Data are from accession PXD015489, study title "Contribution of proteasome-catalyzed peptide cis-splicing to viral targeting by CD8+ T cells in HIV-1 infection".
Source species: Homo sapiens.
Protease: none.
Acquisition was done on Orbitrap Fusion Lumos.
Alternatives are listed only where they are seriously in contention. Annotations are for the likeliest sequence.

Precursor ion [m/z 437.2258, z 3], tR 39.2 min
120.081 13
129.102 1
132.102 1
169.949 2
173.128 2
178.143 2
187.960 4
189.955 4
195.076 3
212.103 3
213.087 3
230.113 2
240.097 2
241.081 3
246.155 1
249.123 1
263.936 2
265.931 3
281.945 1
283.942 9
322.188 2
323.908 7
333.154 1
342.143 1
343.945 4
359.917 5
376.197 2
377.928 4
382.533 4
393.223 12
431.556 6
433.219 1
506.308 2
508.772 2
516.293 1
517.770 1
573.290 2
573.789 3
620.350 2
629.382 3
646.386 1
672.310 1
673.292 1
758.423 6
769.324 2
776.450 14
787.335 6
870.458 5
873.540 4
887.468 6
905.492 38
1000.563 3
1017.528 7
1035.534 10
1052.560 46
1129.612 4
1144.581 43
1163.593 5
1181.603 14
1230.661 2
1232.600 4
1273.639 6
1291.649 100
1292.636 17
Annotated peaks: y2+ at 322.188, y3+ at 393.223, y4+ at 506.308, y5+ at 620.350, y6+ at 776.450, y7+ at 905.492, y8+ at 1052.560, y9+ at 1181.603, b9+ at 1144.581, y3-NH3+ at 376.197, y8-NH3+ at 1035.534, y9-H2O+ at 1163.593, b2-H2O+ at 240.097, b2-NH3+ at 241.081, b5-H2O+ at 672.310, b5-NH3+ at 673.292, b6-NH3+ at 787.335, a2+ at 230.113, FER internal at 433.219, imm. F at 120.081
Shortlist: {"QEFERNLARF": "99%"}
Elemental formula: C58H88N18O17 | Error: -1.5 ppm | Matched intensity: 46% | Source protein: Nucleolar transcription factor 1 (UBTF, P17480) | Position in protein: 170-179